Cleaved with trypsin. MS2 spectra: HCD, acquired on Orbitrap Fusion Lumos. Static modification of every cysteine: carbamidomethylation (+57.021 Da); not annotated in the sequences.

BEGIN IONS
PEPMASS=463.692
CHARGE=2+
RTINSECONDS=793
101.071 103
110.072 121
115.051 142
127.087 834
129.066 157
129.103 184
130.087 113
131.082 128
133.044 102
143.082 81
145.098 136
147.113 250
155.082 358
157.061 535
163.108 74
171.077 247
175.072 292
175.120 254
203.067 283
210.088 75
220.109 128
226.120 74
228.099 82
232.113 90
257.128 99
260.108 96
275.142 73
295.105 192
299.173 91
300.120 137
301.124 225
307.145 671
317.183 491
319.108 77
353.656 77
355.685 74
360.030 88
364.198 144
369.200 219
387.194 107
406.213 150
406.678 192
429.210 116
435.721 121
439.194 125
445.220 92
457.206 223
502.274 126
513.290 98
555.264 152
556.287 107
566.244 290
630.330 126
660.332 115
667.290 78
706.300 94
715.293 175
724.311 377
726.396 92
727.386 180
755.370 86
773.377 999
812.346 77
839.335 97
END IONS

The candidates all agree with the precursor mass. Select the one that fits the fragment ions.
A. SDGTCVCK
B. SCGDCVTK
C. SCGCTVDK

Option A.

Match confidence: confident, 99%
Identified fragments: 129.103 -> y(1)-H2O, 130.087 -> y(1)-NH3, 133.044 -> Imm-C(cam), 147.113 -> y(1), 175.072 -> a(2), 203.067 -> b(2), 307.145 -> y(2), 319.108 -> int GTC, 353.656 -> y(6)-H2O^2+, 406.213 -> y(3), 566.244 -> y(4), 667.290 -> y(5), 706.300 -> y(6)-H2O, 724.311 -> y(6), 839.335 -> y(7)